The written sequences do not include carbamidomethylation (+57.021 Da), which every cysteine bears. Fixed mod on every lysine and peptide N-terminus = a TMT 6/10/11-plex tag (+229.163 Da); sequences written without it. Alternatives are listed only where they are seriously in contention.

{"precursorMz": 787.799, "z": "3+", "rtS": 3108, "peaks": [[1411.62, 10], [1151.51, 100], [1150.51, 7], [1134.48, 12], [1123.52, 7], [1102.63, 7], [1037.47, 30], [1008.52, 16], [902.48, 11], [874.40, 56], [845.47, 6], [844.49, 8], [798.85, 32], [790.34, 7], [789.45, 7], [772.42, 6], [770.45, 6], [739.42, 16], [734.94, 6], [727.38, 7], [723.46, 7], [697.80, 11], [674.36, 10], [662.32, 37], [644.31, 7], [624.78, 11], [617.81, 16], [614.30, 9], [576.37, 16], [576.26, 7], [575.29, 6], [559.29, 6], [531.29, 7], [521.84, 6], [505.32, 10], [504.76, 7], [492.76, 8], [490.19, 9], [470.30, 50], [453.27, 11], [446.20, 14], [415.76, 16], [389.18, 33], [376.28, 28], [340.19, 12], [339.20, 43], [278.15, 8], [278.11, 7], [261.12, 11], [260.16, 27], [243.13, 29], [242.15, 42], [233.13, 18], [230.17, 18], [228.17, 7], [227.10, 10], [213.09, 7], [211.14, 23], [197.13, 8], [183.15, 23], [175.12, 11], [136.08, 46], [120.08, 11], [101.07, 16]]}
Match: AGKDLVSSLTSGLLTIGDR (confidence 0.60)
Neutral mass: 2360.375 Da
Fragment assignments: 175.12: y1; 844.49: y8; 415.76: b4^2; 521.84: b6^2; 770.45: y7-NH3; 230.17: tag ion

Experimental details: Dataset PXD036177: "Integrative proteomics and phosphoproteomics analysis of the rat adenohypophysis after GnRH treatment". The sample is from Rattus norvegicus. Conditions of this sample: material: adenohypophysis; multiplexed conditions: negative control and GnRH (gonadorelin) treated. The protease here was trypsin. Instrument and fragmentation method: Q Exactive HF, HCD.